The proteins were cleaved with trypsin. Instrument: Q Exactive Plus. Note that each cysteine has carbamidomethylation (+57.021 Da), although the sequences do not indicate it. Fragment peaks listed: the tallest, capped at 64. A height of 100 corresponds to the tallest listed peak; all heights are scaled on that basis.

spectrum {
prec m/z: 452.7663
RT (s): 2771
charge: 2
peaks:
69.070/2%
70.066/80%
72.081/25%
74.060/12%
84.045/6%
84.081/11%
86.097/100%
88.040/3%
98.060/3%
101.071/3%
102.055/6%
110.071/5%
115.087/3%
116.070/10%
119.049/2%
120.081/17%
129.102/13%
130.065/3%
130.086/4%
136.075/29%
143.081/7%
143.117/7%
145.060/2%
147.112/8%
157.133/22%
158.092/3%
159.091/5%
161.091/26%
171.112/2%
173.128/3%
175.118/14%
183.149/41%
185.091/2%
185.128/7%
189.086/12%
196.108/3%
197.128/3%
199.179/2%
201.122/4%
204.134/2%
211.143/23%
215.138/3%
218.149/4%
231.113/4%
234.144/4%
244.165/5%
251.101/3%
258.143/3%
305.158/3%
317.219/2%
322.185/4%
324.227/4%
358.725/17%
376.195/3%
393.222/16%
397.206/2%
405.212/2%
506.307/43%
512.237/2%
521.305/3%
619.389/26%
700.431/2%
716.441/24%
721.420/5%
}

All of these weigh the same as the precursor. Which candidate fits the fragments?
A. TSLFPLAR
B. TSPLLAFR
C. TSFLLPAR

Answer: B
Ion matches (b and y): 4 for A, 8 for B and 4 for C.

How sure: secure, 99%
Explained peaks: {"175.118": "y1", "322.185": "y2", "393.222": "y3", "506.307": "y4", "619.389": "y5", "716.441": "y6", "358.725": "y6²⁺", "189.086": "b2", "158.092": "y1-NH3", "305.158": "y2-NH3", "376.195": "y3-NH3", "74.060": "a1", "161.091": "a2", "258.143": "a3", "157.133": "internal LA-CO", "183.149": "internal PL-CO", "185.091": "internal SP", "185.128": "internal LA", "211.143": "internal PL", "324.227": "internal PLL", "70.066": "P immonium", "86.097": "L/I immonium", "120.081": "F immonium"}